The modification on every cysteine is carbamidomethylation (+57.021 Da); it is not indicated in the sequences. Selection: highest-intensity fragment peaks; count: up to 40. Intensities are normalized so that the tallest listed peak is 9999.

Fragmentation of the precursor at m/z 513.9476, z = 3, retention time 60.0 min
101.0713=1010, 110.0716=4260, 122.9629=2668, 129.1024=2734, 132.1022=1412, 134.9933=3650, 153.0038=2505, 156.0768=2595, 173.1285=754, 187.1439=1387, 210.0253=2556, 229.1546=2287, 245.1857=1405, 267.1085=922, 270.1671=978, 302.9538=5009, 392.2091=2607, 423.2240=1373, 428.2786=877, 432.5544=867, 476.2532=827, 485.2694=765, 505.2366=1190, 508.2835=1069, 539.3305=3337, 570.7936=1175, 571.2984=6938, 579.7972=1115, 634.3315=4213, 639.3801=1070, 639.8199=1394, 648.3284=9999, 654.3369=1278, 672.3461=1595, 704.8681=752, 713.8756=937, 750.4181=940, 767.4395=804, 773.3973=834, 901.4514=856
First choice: RIWDTTQKEHLL (confidence 0.99)
Molecular formula: C69H110N20O20 | Mass error: +0.3 ppm | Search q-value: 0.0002 | Source protein: WD repeat-containing protein 1 (WDR1, O75083) | Location: 83-94 | Species: Homo sapiens | Observed mass: 1538.821 Da | Residues the ladder does not order: R1-D4, K8-E9
What each peak is: 101.0713 [imm Q], 110.0716 [imm H], 132.1022 [y1], 245.1857 [y2], 267.1085 [internal-EH], 428.2786 [a3], 485.2694 [y8 2+], 508.2835 [internal-KEHL], 570.7936 [b9-H2O 2+], 571.2984 [b4], 579.7972 [b9 2+], 639.3801 [y5], 639.8199 [b10-NH3 2+], 648.3284 [b10 2+], 654.3369 [b5-H2O], 672.3461 [b5], 704.8681 [b11 2+], 750.4181 [y6-NH3], 767.4395 [y6], 773.3973 [b6], 901.4514 [b7]

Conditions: Organism(s): Homo sapiens. Conditions of this sample: material: prefrontal cortex, sarkosyl-insoluble filament extract; clinical group: FTLD-TDP type C; extract: sarkosyl-insoluble, chymotrypsin digest; fraction: 3. Proteins were cut into peptides with chymotrypsin. Instrument: Q Exactive Plus (fragmentation by HCD).